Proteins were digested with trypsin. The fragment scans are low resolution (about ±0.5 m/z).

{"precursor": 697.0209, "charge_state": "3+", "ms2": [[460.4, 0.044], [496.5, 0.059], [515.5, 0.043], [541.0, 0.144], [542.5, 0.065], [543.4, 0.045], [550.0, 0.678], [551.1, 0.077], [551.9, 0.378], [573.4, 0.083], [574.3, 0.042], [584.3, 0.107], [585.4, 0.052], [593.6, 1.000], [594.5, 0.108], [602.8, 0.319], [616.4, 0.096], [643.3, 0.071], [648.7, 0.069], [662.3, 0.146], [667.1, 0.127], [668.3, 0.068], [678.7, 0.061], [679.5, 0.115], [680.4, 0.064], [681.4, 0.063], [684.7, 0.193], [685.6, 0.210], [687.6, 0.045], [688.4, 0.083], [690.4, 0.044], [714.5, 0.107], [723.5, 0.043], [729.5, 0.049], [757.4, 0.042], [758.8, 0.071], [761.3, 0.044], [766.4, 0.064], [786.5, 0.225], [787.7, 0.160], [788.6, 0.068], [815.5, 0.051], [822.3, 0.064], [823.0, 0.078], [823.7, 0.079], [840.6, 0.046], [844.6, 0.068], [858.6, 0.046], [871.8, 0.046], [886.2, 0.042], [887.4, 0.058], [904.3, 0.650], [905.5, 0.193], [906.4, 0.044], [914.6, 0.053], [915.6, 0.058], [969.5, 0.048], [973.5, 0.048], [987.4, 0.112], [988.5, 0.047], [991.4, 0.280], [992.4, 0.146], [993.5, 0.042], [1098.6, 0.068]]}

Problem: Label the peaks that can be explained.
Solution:
m/z 460.4: y4
m/z 573.4: y5
m/z 729.5: y7
m/z 786.5: y8
m/z 914.6: y9
m/z 1098.6: y11
m/z 550.0: y11²⁺
m/z 593.6: y12²⁺
m/z 714.5: y14²⁺
m/z 844.6: y16²⁺
m/z 662.3: b6
m/z 904.3: b8
m/z 991.4: b9
m/z 541.0: y11-H2O²⁺
m/z 584.3: y12-H2O²⁺
m/z 887.4: b8-NH3
m/z 905.5: b8 13C
m/z 992.4: b9 13C

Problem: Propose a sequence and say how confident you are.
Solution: SGEQLM(+15.99)EISPSQGGVILEAK
P(correct): 99%
Also possible: none

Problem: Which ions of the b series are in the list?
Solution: b6, b8 and b9.

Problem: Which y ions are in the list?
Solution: y4, y5, y7, y8, y9, y11, y12, y14 and y16.

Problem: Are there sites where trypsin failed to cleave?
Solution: It has none.